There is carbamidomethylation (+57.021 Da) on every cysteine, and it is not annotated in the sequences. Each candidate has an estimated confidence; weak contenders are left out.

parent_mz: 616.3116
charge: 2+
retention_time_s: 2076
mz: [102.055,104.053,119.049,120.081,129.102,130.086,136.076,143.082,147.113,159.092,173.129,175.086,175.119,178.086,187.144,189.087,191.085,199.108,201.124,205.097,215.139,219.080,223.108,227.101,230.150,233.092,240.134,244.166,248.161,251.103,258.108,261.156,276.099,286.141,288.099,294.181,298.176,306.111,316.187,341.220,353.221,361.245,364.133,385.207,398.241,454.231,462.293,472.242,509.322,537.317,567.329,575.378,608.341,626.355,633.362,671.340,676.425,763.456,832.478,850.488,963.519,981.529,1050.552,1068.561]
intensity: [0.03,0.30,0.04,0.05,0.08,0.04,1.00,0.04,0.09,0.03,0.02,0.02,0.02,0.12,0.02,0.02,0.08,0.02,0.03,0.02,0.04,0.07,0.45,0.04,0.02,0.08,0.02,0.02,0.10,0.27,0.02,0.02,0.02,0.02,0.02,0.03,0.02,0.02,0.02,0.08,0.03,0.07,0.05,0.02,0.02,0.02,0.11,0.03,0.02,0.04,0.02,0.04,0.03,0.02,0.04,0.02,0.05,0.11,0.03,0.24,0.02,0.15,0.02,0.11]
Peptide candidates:
1. YSMSSTLTLTK: 90%
Calculated monoisotopic mass: 1230.6166 Da
Error: -6.4 ppm
Share of listed intensity explained: 79%
Cleavages seen: 10 of 10
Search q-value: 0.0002
Measured neutral mass: 1230.609 Da
Cleavage: one end was not made by the enzyme
Annotation: 136.076 [immonium Y], 223.108 [a2+], 104.053 [immonium M], 251.103 [b2+], 850.488 [y8+], 981.529 [y9+], 1068.561 [y10+], 763.456 [y7+], 462.293 [y4+], 248.161 [y2+], 147.113 [y1+], 233.092 [b2-H2O+], 191.085 [internal SM-CO], 129.102 [y1-H2O+], 361.245 [y3+], 219.080 [internal SM], 364.133 [b3-H2O+], 676.425 [y6+], 130.086 [y1-NH3+], 575.378 [y5+], 215.139 [internal TL], 832.478 [y8-H2O+], 1050.552 [y10-H2O+], 306.111 [internal SMS], 230.150 [y2-H2O+], 963.519 [y9-H2O+], 316.187 [internal TLT], 187.144 [internal TL-CO], 288.099 [internal SMS-H2O], 189.087 [internal ST], 298.176 [internal TLT-H2O]

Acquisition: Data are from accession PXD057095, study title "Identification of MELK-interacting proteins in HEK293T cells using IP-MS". Species of origin: Homo sapiens. Experimental condition: strain: HEK293T; material: cell lysate; extract: anti-FLAG immunoprecipitate, 3×FLAG peptide eluate; time: 48 h after transfection. Digestion of the proteins employed trypsin. Run on Q Exactive HF, fragmented with HCD.